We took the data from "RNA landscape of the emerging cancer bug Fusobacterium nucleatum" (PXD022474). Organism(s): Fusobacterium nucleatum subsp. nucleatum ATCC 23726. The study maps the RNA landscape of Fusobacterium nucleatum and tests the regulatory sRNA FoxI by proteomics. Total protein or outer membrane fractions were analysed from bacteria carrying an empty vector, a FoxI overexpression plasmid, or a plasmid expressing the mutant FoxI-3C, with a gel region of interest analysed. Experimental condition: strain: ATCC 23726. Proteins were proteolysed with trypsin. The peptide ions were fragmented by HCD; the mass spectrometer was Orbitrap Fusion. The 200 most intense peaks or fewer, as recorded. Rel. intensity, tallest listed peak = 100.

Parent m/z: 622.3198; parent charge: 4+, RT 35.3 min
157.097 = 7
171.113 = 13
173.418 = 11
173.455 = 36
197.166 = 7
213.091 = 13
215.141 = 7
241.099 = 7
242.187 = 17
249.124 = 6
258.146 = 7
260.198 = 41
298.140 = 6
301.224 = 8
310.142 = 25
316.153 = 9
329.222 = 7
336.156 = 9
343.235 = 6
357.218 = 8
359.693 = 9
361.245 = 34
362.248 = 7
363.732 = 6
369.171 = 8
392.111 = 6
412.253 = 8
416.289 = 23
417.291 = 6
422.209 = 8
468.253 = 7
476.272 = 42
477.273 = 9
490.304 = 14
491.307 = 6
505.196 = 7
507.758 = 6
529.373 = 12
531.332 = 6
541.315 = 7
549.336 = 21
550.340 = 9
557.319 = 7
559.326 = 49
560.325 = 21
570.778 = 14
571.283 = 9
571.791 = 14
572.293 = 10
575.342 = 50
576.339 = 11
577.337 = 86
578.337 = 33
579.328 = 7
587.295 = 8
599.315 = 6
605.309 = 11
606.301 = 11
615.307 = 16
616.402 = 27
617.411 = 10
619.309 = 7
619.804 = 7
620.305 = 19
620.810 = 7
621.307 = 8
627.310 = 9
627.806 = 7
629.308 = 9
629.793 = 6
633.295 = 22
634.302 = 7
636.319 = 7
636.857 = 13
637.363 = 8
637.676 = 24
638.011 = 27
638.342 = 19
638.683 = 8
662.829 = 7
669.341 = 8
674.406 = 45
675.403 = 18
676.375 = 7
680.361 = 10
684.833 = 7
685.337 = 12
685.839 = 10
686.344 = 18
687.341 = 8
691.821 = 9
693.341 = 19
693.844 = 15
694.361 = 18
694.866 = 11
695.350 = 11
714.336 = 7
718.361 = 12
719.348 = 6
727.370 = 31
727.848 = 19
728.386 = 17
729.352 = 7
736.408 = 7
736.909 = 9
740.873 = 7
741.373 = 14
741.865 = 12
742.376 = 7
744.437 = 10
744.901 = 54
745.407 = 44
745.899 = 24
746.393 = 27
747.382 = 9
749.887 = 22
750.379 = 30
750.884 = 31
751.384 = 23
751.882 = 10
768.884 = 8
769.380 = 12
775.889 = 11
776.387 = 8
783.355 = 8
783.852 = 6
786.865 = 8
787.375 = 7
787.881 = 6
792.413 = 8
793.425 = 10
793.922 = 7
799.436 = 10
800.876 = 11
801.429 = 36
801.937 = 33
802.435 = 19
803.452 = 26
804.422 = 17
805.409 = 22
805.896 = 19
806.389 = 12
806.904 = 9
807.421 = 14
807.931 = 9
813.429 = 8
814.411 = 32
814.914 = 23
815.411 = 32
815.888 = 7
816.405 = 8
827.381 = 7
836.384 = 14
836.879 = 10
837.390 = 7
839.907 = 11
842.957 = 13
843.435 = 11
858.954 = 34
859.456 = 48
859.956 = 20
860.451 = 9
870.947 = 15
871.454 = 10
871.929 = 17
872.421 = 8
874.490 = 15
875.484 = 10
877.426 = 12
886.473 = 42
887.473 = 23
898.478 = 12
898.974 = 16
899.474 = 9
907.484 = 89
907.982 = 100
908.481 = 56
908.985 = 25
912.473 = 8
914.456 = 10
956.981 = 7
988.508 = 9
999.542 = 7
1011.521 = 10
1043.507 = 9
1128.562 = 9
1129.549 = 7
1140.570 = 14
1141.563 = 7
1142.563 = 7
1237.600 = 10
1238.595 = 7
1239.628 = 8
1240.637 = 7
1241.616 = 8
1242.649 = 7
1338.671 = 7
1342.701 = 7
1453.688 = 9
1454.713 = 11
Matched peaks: {"260.198": "y2", "416.289": "y4", "529.373": "y5", "616.402": "y6", "636.319": "y12^2", "693.341": "y13^2", "749.887": "y14^2", "814.411": "y15^2", "870.947": "y16^2", "242.187": "b2", "357.218": "b3", "633.295": "b5", "746.393": "b6", "859.456": "b7", "988.508": "b8", "691.821": "b11^2", "1453.688": "b12", "800.876": "b13^2", "836.384": "b14^2", "363.732": "y7-18^2", "627.310": "y12-18^2", "684.833": "y13-17^2", "740.873": "y14-18^2", "741.373": "y14-17^2", "805.409": "y15-18^2", "805.896": "y15-17^2", "729.352": "b6-17", "599.315": "b10-18^2", "827.381": "b14-18^2", "329.222": "a3", "258.146": "internal-SLG", "392.111": "internal-DM[+15.9949]E", "505.196": "internal-DM[+15.9949]EL", "417.291": "y4+i", "617.411": "y6+i", "627.806": "y12-18^2+i", "634.302": "b5+i", "693.844": "y13^2+i", "814.914": "y15^2+i", "815.411": "y15^2+2i", "836.879": "b14^2+i", "871.454": "y16^2+i"}
Rank 1: LKDM[+15.9949]ELIELNEAFAAQSLGVIK with a calcium ion in place of two protons (+37.947 Da); the site is not settled
Match confidence: good
From protein: Acetyl-CoA C-acetyltransferase (atoB, D5RE94) | Protein positions: 308-329 | Species: Fusobacterium nucleatum